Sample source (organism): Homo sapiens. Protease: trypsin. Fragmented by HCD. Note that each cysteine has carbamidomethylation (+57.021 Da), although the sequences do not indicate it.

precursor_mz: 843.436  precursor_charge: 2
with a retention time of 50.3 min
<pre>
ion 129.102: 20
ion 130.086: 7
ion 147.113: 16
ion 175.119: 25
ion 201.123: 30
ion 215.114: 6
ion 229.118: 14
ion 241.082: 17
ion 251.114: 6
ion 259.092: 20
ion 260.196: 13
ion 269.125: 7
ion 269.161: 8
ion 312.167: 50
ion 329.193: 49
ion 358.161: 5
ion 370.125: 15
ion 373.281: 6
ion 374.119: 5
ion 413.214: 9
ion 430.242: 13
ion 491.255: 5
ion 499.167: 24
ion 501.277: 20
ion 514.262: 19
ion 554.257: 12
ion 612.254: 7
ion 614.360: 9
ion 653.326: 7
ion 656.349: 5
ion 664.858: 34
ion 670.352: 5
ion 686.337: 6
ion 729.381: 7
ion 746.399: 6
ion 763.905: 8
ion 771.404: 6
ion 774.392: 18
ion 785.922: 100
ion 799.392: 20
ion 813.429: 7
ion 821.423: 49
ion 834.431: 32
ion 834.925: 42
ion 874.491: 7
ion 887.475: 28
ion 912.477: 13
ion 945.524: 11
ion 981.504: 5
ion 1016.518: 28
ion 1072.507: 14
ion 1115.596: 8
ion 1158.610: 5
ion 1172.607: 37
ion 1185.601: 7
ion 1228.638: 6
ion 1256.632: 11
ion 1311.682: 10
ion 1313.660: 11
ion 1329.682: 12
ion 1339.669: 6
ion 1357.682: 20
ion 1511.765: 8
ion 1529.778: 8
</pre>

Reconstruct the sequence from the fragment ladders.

Precursor m/z = 843.436, charge = 2+, neutral mass = 1684.857 Da.

y series, reading in from the C-terminus, initial value water plus a proton (19.018):
y1 175.119: +156.101 = R
y3 329.193: +154.074 = tentatively G + P, order unknown
y4 430.242: +101.049 = T
y5 501.277: +71.035 = A
y6 614.360: +113.083 = L/I
y7 774.392: +160.032 = C(+57.02)
y8 887.475: +113.083 = L/I
y9 1016.518: +129.043 = E
y10 1115.596: +99.078 = V
y11 1172.607: +57.011 = G
Gap between the last y ion and the whole peptide (MH+): 513.26 = a gap that this step does not resolve

Here is the b series, read from the N-terminus and starting from a proton (1.007):
b2 229.118: +228.111 = tentatively D + L/I, or E + V, or M + P, order unknown
b3 358.161: +129.043 = E
b4 514.262: +156.101 = R
b ion 670.352: +156.090 = tentatively R, or G + V, order unknown
b ion 799.392: +129.040 = E
b ion 912.477: +113.085 = L/I
b ion 1072.507: +160.030 = C(+57.02)
b ion 1185.601: +113.094 = L/I
b ion 1256.632: +71.031 = A
b ion 1357.682: +101.050 = T
b ion 1511.765: +154.083 = tentatively G + P, order unknown
Going from the last b ion to the whole peptide (MH+ minus water): 156.09 = R

Result: [228.111 Da]ERGVELCLAT[154.083 Da]R, incomplete where a mass is shown. I and L are not distinguished.

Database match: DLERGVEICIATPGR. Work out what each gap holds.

DL weighs 228.111, for the gap of 228.111.
PG weighs 154.074, for the gap of 154.083.
The whole peptide comes to 1684.857 Da, against 1684.857 measured.

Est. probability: 0.99
Annotation: 175.12 y1 | 201.12 a2 | 215.11 y2-NH3 | 229.12 b2 | 312.17 y3-NH3 | 329.19 y3 | 358.16 b3 | 413.21 y4-NH3 | 430.24 y4 | 501.28 y5 | 514.26 b4 | 554.26 b5-NH3 | 614.36 y6 | 653.33 b6-NH3 | 656.35 y12-NH3^2 | 664.86 y12^2 | 670.35 b6 | 729.38 y13^2 | 771.40 a7 | 774.39 y7 | 785.92 y14^2 | 799.39 b7 | 834.43 p-H2O^2 | 834.93 p-NH3^2 | 887.48 y8 | 912.48 b8 | 1016.52 y9 | 1072.51 b9 | 1115.60 y10 | 1172.61 y11 | 1185.60 b10 | 1228.64 a11 | 1256.63 b11 | 1311.68 y12-NH3 | 1329.68 a12 | 1339.67 b12-H2O | 1357.68 b12 | 1511.77 b14